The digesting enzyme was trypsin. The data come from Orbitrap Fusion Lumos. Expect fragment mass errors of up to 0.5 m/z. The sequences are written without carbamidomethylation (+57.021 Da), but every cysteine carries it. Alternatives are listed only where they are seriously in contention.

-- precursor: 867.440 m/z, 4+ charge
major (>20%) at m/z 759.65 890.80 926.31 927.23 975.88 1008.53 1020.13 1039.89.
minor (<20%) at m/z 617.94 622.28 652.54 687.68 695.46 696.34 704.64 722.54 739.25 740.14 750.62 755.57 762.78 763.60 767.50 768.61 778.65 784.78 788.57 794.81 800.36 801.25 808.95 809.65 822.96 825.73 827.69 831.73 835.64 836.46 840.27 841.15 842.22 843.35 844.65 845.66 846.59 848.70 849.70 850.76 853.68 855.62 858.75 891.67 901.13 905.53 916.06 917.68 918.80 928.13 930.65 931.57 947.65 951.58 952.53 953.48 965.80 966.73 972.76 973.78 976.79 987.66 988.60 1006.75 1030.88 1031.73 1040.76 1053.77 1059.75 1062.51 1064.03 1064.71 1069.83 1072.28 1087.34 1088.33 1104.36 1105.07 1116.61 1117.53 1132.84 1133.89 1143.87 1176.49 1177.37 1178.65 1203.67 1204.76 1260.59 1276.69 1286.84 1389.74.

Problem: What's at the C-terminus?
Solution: K, lysine.

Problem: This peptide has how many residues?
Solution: It has 30 residues.

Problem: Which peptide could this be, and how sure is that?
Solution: RPWLVDYGESGEQVAGFVKECSHITFLTIK
Chance of being right: 99%

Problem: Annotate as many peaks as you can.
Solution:
722.54	y6
835.64	y7
972.76	y8
1059.75	y9
890.80	y15²⁺
926.31	y16²⁺
975.88	y17²⁺
1039.89	y18²⁺
1132.84	y20²⁺
1176.49	y21²⁺
652.54	b5
767.50	b6
930.65	b7
987.66	b8
1116.61	b9
1203.67	b10
1260.59	b11
1389.74	b12
695.46	b12²⁺
759.65	b13²⁺
808.95	b14²⁺
844.65	b15²⁺
1104.36	y19²⁺ or y29³⁺
931.57	b7 iso1
988.60	b8 iso1
1117.53	b9 iso1

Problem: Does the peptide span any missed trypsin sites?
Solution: Total missed: 1 (after K19).

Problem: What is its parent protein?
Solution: Carboxypeptidase (Ctsa, A6JXC2), residues 437 to 466.